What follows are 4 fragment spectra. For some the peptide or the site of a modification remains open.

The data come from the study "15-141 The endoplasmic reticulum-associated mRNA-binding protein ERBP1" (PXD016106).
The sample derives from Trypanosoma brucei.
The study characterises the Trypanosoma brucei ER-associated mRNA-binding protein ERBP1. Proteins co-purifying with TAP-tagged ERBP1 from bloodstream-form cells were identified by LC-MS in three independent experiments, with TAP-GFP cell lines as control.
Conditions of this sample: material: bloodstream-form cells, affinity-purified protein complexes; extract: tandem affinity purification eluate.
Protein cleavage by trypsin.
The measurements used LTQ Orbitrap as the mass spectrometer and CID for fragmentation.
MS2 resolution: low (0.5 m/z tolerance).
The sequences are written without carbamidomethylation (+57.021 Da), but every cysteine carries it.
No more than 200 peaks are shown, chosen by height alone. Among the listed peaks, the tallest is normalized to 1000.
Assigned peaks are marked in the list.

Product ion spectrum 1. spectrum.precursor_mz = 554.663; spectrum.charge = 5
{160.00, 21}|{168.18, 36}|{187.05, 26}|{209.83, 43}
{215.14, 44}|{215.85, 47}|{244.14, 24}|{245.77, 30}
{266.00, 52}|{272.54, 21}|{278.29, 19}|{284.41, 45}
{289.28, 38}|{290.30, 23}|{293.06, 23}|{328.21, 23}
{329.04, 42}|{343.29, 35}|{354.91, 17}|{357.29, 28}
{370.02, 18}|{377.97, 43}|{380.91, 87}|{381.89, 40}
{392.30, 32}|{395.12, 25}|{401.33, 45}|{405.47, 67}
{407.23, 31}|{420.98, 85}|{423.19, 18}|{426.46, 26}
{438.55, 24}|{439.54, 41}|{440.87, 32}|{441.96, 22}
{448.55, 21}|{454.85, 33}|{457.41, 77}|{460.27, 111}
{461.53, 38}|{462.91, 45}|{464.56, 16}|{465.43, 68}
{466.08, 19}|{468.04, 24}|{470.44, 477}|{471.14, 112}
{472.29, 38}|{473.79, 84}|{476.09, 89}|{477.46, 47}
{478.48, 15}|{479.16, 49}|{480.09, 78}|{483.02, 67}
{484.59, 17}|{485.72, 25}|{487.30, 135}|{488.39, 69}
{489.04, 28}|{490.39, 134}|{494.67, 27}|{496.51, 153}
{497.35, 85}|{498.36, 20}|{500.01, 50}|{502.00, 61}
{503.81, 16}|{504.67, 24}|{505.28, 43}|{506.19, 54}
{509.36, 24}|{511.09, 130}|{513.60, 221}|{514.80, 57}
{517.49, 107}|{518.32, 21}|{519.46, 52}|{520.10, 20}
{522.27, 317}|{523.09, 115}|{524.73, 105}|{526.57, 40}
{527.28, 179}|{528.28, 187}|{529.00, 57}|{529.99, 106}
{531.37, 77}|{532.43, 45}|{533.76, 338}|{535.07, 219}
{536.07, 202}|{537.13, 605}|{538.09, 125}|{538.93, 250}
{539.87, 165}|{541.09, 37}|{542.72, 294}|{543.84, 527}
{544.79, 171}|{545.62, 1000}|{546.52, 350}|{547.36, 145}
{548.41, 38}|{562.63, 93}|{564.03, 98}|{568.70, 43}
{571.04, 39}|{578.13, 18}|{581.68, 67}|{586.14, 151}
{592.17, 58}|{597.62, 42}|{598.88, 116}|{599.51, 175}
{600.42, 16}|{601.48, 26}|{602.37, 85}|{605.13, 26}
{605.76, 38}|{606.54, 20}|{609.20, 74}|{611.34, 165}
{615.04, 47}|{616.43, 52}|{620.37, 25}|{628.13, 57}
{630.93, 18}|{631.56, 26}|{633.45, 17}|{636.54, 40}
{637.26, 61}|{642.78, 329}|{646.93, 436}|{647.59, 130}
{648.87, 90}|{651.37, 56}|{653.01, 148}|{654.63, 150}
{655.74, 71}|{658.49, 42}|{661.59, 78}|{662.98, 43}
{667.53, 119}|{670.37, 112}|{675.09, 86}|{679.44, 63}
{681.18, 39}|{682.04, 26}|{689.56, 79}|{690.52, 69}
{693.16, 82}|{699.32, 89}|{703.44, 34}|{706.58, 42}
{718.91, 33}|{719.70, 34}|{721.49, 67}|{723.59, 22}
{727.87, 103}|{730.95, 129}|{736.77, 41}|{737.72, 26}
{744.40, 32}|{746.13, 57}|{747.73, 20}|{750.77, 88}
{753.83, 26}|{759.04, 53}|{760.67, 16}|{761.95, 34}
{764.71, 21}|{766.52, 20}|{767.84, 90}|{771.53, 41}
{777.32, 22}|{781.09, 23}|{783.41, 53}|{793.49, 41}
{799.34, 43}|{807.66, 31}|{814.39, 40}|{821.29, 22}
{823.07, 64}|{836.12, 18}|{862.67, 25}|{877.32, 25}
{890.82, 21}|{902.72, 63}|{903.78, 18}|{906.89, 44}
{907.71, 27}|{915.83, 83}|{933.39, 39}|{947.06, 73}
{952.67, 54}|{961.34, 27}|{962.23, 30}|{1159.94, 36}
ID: no confident match

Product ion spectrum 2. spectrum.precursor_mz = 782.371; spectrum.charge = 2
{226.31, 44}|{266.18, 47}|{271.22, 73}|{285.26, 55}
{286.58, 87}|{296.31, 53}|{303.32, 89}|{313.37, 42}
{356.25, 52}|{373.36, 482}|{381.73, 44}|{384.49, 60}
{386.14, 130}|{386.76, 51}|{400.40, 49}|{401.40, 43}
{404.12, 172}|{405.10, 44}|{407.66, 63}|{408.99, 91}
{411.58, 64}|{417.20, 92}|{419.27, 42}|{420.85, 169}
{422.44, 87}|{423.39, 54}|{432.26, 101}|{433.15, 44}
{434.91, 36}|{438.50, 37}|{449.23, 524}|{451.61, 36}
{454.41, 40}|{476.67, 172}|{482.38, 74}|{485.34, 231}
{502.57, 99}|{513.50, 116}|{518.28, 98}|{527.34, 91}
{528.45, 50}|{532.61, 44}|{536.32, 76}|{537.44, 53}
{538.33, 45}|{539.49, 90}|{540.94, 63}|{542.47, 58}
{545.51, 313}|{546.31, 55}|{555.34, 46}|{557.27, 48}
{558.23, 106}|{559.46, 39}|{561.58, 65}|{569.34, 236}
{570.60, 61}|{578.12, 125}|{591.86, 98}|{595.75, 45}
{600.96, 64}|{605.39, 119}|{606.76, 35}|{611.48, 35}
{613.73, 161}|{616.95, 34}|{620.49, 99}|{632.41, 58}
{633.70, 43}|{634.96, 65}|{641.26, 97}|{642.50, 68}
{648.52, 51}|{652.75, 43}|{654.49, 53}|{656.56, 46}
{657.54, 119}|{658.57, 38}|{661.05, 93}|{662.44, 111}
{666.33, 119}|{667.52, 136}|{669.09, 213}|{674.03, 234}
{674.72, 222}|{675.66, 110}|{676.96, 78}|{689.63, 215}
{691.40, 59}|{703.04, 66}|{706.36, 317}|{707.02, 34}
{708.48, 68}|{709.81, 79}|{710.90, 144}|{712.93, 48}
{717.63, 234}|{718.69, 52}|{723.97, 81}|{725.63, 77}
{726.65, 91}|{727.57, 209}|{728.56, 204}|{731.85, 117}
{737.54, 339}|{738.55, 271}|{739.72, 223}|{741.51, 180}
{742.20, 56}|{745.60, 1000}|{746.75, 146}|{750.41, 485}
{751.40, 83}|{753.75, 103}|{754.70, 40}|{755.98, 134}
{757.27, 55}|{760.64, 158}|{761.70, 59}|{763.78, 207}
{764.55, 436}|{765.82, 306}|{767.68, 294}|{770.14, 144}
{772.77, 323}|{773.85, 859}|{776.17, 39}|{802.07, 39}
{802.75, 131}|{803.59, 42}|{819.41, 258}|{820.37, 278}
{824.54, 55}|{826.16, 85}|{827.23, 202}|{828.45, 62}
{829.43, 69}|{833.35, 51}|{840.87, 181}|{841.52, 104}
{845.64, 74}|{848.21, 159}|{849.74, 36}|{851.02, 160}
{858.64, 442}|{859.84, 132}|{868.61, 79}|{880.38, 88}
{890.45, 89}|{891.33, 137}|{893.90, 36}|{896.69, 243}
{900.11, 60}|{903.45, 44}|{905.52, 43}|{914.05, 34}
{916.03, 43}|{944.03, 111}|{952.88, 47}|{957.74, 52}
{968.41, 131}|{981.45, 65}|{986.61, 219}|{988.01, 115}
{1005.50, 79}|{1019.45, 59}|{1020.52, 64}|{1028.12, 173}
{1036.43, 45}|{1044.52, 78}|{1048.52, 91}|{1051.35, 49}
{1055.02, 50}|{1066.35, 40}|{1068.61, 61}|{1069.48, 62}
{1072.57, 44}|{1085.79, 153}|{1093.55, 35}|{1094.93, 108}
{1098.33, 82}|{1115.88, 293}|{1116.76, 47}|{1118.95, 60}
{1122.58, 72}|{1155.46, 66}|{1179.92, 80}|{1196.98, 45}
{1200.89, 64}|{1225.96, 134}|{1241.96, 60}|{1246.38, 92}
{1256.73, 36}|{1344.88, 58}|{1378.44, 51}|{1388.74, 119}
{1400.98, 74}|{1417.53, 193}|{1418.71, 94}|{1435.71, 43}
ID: unknown

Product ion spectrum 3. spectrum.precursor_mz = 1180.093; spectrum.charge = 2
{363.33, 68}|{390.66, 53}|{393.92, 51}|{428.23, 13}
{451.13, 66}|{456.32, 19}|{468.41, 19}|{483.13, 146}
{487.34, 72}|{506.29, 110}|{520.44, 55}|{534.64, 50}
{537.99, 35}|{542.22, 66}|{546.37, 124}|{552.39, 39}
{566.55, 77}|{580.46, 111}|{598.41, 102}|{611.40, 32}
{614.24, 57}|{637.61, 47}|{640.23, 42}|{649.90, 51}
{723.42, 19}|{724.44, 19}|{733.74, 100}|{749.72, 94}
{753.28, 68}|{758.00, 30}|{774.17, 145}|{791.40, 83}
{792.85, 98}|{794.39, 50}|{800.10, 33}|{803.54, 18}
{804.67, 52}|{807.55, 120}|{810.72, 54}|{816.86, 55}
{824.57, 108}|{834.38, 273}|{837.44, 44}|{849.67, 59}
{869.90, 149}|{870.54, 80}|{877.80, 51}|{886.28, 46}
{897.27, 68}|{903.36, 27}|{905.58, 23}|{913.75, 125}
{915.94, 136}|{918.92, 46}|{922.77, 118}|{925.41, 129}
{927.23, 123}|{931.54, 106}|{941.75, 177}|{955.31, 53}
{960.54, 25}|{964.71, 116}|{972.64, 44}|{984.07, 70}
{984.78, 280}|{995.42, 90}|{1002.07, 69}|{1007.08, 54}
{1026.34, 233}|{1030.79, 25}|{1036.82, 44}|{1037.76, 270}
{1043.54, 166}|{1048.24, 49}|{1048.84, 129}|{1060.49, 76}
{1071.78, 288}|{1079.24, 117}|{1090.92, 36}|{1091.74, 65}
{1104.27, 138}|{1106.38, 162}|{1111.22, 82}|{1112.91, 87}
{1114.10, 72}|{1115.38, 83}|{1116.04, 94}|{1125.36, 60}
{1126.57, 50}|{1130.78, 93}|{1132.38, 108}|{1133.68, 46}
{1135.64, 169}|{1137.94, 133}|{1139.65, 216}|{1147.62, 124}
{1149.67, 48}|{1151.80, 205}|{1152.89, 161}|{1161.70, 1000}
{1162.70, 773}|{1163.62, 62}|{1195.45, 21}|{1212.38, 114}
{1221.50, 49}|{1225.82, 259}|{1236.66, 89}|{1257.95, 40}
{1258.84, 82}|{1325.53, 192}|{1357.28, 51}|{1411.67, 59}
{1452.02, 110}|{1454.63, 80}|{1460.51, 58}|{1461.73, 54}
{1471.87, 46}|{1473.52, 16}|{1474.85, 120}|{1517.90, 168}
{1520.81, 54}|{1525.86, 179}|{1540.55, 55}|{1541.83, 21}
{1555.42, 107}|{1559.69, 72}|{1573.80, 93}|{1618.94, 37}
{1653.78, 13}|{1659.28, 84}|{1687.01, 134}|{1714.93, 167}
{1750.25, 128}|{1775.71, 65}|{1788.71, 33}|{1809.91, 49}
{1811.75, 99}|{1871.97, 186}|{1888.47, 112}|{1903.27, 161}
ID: unidentified

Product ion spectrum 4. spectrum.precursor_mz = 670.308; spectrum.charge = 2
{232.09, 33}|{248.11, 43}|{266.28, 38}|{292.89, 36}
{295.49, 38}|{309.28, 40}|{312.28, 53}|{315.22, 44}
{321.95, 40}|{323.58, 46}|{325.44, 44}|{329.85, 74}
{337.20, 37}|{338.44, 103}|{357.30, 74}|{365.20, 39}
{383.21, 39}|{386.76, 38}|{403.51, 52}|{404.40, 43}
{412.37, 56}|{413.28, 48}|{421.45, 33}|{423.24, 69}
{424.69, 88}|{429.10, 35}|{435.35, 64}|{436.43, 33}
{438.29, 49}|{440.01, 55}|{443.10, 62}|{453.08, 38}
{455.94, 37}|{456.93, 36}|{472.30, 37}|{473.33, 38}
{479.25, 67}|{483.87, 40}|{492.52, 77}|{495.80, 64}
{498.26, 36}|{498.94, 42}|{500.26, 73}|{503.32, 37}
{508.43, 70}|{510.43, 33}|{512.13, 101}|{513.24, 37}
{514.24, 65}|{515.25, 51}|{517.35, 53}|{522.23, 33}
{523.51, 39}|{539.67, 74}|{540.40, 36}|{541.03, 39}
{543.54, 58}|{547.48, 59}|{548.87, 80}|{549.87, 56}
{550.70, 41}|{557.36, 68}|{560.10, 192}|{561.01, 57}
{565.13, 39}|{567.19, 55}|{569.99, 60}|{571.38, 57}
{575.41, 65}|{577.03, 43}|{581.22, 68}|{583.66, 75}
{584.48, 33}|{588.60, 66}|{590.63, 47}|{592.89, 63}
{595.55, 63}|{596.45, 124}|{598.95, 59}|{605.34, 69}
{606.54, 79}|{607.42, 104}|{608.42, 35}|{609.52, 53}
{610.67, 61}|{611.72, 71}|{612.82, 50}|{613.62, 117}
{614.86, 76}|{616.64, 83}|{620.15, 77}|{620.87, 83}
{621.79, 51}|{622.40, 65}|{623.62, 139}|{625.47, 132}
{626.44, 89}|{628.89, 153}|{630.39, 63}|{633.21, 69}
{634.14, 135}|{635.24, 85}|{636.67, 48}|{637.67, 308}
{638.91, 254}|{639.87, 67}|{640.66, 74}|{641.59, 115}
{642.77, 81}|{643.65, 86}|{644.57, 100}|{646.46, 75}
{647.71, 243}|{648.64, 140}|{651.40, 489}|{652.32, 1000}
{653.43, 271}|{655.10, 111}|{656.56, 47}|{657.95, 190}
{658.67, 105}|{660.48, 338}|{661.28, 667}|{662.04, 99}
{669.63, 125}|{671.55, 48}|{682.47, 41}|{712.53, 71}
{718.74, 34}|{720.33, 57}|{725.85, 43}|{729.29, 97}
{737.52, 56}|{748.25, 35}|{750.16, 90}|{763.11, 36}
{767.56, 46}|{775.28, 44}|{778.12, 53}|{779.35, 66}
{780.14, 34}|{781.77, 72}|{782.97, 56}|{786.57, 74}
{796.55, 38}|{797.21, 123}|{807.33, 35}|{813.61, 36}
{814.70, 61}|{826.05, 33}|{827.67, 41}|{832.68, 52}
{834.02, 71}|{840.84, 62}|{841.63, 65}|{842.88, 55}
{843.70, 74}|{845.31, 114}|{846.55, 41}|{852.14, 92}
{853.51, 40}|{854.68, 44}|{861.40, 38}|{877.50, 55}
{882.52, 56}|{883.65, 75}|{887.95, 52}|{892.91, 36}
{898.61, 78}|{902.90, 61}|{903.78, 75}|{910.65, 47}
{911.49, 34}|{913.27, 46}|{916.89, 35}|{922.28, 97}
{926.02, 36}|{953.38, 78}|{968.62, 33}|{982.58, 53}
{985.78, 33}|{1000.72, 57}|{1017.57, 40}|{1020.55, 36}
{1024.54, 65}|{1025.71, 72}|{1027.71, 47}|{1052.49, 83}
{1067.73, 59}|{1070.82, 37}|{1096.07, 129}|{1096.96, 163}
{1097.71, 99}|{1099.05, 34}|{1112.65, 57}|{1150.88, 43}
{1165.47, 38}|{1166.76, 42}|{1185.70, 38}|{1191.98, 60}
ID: no peptide assigned